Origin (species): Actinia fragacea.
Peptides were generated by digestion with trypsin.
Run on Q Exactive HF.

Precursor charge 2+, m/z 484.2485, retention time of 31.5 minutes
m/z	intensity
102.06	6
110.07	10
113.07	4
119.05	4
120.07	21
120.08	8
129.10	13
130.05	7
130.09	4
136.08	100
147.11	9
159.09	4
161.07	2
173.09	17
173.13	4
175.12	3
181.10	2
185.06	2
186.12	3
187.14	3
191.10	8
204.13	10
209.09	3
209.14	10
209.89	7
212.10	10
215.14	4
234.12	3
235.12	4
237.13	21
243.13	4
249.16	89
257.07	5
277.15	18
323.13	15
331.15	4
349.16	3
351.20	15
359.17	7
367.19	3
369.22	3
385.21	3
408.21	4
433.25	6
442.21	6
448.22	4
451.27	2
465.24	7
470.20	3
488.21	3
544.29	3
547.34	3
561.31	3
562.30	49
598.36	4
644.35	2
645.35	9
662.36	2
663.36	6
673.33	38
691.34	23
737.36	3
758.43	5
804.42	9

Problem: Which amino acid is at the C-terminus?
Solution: Lysine (K).

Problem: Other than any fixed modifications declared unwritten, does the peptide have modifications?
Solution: Modifications to report: none.

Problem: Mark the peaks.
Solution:
y1 +K: 147.11
y2 +G: 204.13
y3 +F: 351.20
y4 +N: 465.24
y5 +P: 562.30
y6 +E: 691.34
y7 +I: 804.42
b2 +YI: 277.15
y1-H2O: 129.10
y1-NH3: 130.09
y2-H2O: 186.12
y6-H2O: 673.33
a2: 249.16
internal-PN: 212.10
internal-IE-CO: 215.14
internal-IE: 243.13
internal-PNF: 359.17
internal-EPNF: 488.21
imm. E: 102.06
imm. F: 120.08
imm. Y: 136.08

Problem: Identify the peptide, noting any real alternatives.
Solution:
- YIEPNFGK: 99%